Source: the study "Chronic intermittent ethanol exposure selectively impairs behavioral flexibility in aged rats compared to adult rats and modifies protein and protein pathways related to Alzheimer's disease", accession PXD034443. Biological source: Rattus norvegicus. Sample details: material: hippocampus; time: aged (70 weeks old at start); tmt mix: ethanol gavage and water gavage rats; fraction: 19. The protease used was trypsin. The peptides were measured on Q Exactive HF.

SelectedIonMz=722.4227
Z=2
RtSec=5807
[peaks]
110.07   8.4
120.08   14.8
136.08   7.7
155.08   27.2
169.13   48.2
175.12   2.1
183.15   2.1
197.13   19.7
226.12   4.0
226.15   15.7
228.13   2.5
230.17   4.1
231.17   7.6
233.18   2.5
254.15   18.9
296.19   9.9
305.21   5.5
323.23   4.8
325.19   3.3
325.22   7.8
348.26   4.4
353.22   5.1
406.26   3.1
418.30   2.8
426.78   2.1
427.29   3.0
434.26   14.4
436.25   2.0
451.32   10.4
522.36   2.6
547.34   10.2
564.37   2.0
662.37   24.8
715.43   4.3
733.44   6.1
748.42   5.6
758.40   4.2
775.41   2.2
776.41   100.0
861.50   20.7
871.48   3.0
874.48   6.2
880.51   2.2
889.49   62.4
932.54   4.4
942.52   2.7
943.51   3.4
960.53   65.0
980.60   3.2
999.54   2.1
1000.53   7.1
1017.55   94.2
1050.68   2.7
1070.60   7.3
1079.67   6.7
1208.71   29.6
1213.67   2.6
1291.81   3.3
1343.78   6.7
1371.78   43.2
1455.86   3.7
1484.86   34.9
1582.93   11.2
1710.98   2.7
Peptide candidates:
  (tmtpro)-EIDNLAGPVVL 0.99
Formula: C59[13C]7H111N13[15N]2O20
Calculated monoisotopic mass: 1442.8305 Da
Intensity explained: 67%
Backbone bonds with an ion: 8 of 10
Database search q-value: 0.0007
From protein: Neurobeachin (Nbea, A0A8I6AP41)
Residues: 2133-2143
Protein's organism: Rattus norvegicus
Peaks accounted for: 231.17 [y_2]; 427.29 [y_4]; 434.26 [b_1]; 547.34 [b_2]; 662.37 [b_3]; 776.41 [b_4]; 889.49 [b_5]; 960.53 [b_6]; 1017.55 [b_7]; 1213.67 [b_9]; 758.40 [b_4-H2O]; 871.48 [b_5-H2O]; 942.52 [b_6-H2O]; 943.51 [b_6-NH3]; 999.54 [b_7-H2O]; 1000.53 [b_7-NH3]; 406.26 [a_1]; 748.42 [a_4]; 861.50 [a_5]; 932.54 [a_6]; 155.08 [GP internal]; 169.13 [PV-CO internal]; 197.13 [PV internal]; 226.12 [AGP internal]; 228.13 [NL internal]; 254.15 [GPV internal]; 325.19 [AGPV internal]; 353.22 [GPVV internal]; 305.21 [tag ion]